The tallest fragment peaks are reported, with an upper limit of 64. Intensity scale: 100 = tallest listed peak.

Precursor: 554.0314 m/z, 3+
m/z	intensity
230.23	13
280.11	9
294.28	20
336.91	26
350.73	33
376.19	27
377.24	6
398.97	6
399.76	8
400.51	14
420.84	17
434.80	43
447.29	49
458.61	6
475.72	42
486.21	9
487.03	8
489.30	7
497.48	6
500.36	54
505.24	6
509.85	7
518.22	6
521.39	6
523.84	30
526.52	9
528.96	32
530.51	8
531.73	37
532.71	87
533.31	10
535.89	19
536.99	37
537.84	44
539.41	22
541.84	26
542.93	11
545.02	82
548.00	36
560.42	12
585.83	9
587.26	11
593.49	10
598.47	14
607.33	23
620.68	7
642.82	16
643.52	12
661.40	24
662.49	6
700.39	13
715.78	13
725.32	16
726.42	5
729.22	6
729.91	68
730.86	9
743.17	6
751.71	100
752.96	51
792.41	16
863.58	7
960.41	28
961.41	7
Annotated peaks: 294.28 = b1 2+; 350.73 = b2 2+; 376.19 = y1; 377.24 = y1 isotope; 434.80 = b4 2+; 447.29 = y2; 500.36 = b5 2+; 536.99 = y8 2+; 541.84 = b6-H2O 2+; 548.00 = precursor-H2O 3+; 560.42 = y3; 587.26 = b1; 598.47 = b7-H2O 2+; 607.33 = b7 2+; 642.82 = b8 2+; 661.40 = y4; 662.49 = y4 isotope; 700.39 = b2; 792.41 = y5; 863.58 = y6; 960.41 = y7; 961.41 = y7 isotope
Peptide matches:
* (+229.16)-K(+229.16)IPAMTIAK(+229.16) - 99%
Molecular formula: C68[13C]12H141N14[15N]3O17S | Mass error: -0.1 ppm | Bond coverage: 8 of 8 | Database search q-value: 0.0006 | Protein match: 60 kDa heat shock protein, mitochondrial (Hspd1, P63038) | Residues: 473-481 | Neutral mass: 1659.072 Da | Order not fixed by the main ion series: none

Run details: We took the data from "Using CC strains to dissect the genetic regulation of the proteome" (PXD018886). The material is from Mus musculus. Sample conditions: material: liver; strain: Collaborative Cross inbred strains (mixed); mixed: 10 Collaborative Cross mice of both sexes plus pooled reference channel. Digestion of the proteins employed trypsin. The instrument was Orbitrap Fusion Lumos, and the fragmentation method was CID. Fragment masses are of low resolution, good to about 0.5 m/z.